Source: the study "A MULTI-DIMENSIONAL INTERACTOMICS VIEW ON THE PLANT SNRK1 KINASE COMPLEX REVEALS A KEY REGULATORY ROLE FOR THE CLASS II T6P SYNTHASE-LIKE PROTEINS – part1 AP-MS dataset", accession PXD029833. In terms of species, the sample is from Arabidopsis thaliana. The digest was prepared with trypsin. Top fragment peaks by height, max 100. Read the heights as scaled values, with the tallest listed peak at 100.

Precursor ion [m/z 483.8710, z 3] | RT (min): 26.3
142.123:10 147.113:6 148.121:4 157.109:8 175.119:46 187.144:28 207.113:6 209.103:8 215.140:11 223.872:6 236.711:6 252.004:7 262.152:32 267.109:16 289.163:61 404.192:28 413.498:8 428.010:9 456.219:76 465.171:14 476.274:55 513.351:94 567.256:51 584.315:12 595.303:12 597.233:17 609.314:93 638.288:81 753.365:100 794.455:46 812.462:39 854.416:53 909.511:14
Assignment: HEESNSQAYDNR
Est. probability: 0.99
Alternative assignments: none found
Modifications: none | Elemental formula: C57H84N20O25 | Calculated mass: 1448.5916 Da | Mass error: -0.3 ppm | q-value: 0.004
Assignments: 157.109: y1-H2O, 175.119: y1, 267.109: b2, 289.163: y2, 404.192: y3, 465.171: b4-H2O, 567.256: y4, 597.233: b5, 638.288: y5
Probable second peptide in the scan: RPSDKPLR [z=2] - 456.219: b4, 513.351: y4, 584.315: b5, 794.455: b7, 812.462: y7